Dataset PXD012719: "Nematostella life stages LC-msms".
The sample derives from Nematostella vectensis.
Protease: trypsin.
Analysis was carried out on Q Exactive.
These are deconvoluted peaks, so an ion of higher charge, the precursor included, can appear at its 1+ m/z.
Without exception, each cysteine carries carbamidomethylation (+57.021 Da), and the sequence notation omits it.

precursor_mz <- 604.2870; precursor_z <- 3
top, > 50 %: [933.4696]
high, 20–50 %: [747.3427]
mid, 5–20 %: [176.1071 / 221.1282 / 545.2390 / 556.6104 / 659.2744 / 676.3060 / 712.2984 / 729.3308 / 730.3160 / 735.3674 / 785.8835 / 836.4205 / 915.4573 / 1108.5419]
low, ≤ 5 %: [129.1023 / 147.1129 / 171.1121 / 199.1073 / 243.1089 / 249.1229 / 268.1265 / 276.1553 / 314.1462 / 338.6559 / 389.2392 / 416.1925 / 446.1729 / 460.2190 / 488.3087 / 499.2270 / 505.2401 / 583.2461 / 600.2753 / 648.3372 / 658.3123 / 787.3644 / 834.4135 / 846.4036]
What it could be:
1. FTGQAGNAMPTSCVLEK	near certain, 99%
Calculated monoisotopic mass: 1809.8390 Da
Bond coverage: 12 of 16
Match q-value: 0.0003
Neutral mass: 1809.839 Da
Annotated peaks: 147.11: y1, 276.16: y2, 389.24: y3, 488.31: y4, 648.34: y5, 735.37: y6, 836.42: y7, 933.47: y8, 249.12: b2, 505.24: b5, 676.31: b7, 747.34: b8, 129.10: y1-H2O, 915.46: y8-H2O, 416.19: b4-H2O, 545.24: b6-NH3, 659.27: b7-NH3, 729.33: b8-H2O, 730.32: b8-NH3, 221.13: a2, 171.11: int. PT-CO, 199.11: int. PT, 243.11: int. AGN, 314.15: int. GQAG, 446.17: int. PTSC, 460.22: int. SCVL